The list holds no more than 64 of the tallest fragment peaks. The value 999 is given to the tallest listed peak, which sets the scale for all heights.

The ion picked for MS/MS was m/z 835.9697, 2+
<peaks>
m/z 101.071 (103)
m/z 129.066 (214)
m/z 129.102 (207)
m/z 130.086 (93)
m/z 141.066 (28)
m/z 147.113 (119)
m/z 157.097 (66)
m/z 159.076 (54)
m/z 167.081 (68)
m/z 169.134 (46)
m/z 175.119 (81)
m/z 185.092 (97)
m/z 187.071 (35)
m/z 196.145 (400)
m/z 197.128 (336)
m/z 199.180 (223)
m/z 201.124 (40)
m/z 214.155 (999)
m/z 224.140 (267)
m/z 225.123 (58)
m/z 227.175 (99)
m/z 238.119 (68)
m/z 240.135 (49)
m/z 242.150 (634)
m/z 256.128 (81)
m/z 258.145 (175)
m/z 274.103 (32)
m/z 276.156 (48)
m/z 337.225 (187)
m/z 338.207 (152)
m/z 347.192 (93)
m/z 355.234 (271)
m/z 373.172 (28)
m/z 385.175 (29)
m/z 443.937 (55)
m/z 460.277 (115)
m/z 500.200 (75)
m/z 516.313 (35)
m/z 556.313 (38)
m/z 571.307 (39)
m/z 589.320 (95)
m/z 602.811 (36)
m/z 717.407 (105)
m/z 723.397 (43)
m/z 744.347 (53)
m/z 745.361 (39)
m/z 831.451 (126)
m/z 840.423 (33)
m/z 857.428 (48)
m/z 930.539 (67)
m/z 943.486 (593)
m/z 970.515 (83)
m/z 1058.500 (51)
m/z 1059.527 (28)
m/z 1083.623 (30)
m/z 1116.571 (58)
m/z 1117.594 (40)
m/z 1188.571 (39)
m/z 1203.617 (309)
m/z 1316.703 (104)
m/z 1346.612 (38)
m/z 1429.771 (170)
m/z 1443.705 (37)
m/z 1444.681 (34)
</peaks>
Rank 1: QILLSGEVNKELAEK
Match confidence: 0.90
Also possible: QIILSGEVNKELAEK - 0.10
Mods: none
Molecular formula: C73H127N19O25
Monoisotopic mass: 1669.9251 Da
Error: -0.1 ppm
Intensity explained: 64%
Backbone bonds with an ion: 12 of 14
Precursor neutral mass: 1669.925 Da
Stretches of unproven order: Q1-I2, G6-E7
Ions assigned for the first candidate: 101.071 a1, 129.102 y1-H2O, 130.086 y1-NH3, 147.113 y1, 159.076 internal-GE-CO, 187.071 internal-GE, 199.180 internal-IL-CO, 201.124 internal-LS, 214.155 a2, 224.140 b2-H2O, 225.123 b2-NH3, 227.175 internal-IL, 242.150 b2, 258.145 y2-H2O, 274.103 internal-SGE, 276.156 y2, 337.225 b3-H2O, 338.207 b3-NH3, 347.192 y3, 355.234 b3, 373.172 internal-SGEV, 460.277 y4, 571.307 y5-H2O, 589.320 y5, 717.407 y6, 723.397 b7-H2O, 831.451 y7, 930.539 y8, 1116.571 y10, 1203.617 y11, 1316.703 y12, 1429.771 y13

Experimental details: Conditions of this sample: material: cell pellet. Peptides were produced with trypsin as the protease. Mass spectrometer used: Q Exactive.